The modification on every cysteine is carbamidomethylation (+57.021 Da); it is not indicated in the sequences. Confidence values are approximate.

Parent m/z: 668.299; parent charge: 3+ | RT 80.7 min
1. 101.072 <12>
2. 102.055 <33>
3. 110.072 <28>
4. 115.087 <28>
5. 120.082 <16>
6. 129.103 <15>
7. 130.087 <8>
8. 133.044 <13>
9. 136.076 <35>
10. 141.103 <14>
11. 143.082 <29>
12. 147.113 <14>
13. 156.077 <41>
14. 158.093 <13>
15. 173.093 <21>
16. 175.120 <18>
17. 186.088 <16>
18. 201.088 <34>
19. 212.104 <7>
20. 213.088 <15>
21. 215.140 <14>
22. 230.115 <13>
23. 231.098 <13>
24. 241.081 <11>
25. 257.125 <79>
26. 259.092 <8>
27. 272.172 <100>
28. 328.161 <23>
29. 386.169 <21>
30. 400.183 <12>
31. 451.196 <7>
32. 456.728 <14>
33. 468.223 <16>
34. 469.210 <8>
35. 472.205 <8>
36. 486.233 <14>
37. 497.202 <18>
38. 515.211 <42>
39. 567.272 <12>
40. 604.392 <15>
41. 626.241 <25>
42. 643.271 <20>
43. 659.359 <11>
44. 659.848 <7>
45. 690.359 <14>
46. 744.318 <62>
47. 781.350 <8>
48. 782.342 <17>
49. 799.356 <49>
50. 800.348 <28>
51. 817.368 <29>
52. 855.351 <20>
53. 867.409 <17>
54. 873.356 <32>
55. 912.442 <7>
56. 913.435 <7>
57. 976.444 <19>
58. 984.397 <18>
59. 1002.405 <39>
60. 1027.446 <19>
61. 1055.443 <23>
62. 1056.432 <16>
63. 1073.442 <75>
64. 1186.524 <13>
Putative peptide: AANASATETIAEETQEETH
Confidence in the match: confident, 99%
Calculated monoisotopic mass: 2001.8763 Da; Share of listed intensity explained: 68%; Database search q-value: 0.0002; Precursor neutral mass: 2001.875 Da; Peptide ends: one end was not made by the enzyme; Stretches of unproven order: S5-A6, T7-T9, E17-T18
What each peak is: 156.077 = y(1), 386.169 = y(3), 515.211 = y(4), 643.271 = y(5), 744.318 = y(6), 873.356 = y(7), 1002.405 = y(8), 1073.442 = y(9), 1186.524 = y(10), 143.082 = b(2), 257.125 = b(3), 328.161 = b(4), 486.233 = b(6), 817.368 = b(9), 497.202 = y(4)-H2O, 626.241 = y(5)-NH3, 855.351 = y(7)-H2O, 984.397 = y(8)-H2O, 468.223 = b(6)-H2O, 469.210 = b(6)-NH3, 799.356 = b(9)-H2O, 800.348 = b(9)-NH3, 912.442 = b(10)-H2O, 913.435 = b(10)-NH3, 115.087 = a(2), 158.093 = AN-CO internal, 173.093 = AT internal, 186.088 = AN internal, 201.088 = AE internal, 212.104 = TQ-H2O internal, 213.088 = TE-H2O internal, 215.140 = TI internal, 230.115 = TQ internal, 231.098 = TE internal, 241.081 = EE-H2O internal, 259.092 = EE internal, 101.072 = Q immonium, 102.055 = E immonium, 110.072 = H immonium

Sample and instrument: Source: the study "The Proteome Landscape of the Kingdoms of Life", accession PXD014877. Experimental condition: organism: Gallus gallus; fraction: high-pH fraction 7. enzyme=trypsin. Spectra were acquired by HCD fragmentation; the instrument was Q Exactive.